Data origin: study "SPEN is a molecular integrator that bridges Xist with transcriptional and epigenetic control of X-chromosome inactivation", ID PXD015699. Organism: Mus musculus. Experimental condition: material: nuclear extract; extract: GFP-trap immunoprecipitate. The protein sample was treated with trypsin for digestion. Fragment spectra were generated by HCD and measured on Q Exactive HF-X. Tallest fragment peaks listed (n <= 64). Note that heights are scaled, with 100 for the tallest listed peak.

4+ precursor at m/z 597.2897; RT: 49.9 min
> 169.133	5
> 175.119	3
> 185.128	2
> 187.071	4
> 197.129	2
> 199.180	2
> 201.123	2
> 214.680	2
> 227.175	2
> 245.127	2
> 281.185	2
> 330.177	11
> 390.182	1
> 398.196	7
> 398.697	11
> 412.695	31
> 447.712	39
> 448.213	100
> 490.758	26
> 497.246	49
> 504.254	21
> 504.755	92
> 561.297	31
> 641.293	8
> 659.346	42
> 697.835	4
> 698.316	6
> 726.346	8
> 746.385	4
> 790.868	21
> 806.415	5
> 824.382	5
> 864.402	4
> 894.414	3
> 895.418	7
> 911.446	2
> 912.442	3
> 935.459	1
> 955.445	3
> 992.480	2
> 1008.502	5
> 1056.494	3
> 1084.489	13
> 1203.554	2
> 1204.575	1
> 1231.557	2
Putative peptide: RGAPDPRVDDDSLGEFPVSNSR - probable
PTMs: none
Chemical formula: C99H156N32O37
Monoisotopic mass: 2385.1309 Da
Explained intensity: 27%
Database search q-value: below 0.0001
Protein: Zinc finger protein ubi-d4 (Dpf2, Q61103)
Residues: 131-152
Order not fixed by the main ion series: R1-D5, P6-S12, P17-S21
Labelled peaks: 175.119 [y1], 659.346 [y6], 330.177 [y6^2], 806.415 [y7], 935.459 [y8], 992.480 [y9], 497.246 [b5], 641.293 [b12^2], 697.835 [b13^2], 726.346 [b14^2], 790.868 [b15^2], 864.402 [b16^2], 245.127 [y2-17]